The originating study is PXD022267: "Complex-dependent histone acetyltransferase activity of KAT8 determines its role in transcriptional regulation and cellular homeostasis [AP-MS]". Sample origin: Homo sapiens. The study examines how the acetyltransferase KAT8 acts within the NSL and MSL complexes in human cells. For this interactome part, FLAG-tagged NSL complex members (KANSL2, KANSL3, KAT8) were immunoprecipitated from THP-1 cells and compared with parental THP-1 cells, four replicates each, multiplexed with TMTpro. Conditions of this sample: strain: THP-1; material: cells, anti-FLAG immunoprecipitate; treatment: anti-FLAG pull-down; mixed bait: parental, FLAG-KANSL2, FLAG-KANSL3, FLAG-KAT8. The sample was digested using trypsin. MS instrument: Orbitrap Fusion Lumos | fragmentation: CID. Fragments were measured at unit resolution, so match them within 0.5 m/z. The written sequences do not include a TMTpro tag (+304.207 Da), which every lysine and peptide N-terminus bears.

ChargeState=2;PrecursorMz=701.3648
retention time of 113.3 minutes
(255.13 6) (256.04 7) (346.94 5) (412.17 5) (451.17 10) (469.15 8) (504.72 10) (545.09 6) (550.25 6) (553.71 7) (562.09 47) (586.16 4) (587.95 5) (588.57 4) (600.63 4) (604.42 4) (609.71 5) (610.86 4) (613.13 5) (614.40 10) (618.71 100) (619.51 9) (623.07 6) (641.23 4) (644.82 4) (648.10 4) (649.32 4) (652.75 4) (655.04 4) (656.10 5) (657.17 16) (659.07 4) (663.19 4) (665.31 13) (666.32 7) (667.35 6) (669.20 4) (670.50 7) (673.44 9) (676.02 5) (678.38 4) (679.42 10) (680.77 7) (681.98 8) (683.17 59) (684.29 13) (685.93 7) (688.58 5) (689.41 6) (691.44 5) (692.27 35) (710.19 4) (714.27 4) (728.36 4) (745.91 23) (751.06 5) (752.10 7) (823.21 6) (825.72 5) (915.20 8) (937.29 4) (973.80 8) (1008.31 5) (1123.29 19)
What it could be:
  FEELNADLF (prob. 0.99)
Modifications: only the fixed ones | Calculated mass: 1400.7148 Da | Specificity: one end was not made by the enzyme | Residues the ladder does not order: F1-D7, L8-F9
Ion assignments:
b7 1123.29